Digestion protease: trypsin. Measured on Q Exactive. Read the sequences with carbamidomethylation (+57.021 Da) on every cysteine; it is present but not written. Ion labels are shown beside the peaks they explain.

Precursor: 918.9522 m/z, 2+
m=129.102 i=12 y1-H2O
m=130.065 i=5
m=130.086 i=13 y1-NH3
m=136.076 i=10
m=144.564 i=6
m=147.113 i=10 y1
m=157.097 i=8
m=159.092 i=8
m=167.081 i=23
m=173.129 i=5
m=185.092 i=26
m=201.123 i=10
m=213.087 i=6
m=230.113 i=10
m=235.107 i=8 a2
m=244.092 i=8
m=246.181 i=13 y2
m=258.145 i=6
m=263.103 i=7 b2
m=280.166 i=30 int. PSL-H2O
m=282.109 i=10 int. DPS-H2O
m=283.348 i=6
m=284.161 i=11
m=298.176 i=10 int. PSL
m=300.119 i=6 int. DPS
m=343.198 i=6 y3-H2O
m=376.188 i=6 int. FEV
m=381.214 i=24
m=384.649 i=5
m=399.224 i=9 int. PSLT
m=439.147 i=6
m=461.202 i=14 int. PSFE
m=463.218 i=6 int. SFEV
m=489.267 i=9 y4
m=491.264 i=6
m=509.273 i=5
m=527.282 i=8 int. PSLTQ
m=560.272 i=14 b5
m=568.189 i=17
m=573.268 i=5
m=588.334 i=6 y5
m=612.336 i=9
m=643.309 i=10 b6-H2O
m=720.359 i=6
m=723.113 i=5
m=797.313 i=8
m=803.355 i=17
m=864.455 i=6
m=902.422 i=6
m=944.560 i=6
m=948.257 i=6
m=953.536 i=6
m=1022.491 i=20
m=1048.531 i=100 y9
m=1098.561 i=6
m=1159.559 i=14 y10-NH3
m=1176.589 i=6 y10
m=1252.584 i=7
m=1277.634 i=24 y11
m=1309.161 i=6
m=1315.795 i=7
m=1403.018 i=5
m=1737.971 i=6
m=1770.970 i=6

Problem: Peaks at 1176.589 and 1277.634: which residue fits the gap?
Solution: The gap amounts to 101.045; the matching residue is threonine (T) at residue mass 101.048.

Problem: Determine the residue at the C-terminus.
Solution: The residue is lysine (K).

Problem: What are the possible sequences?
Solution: FDPSLTQPSFEVQDVK
Estimated confidence: confident

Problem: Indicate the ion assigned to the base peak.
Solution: The ion at m/z 1048.531 is y9, corresponding to the last 9 residues (PSFEVQDVK), charge 1+.

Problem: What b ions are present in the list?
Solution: b2 and b5.

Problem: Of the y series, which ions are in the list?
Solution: y1, y2, y4, y5, y9, y10 and y11.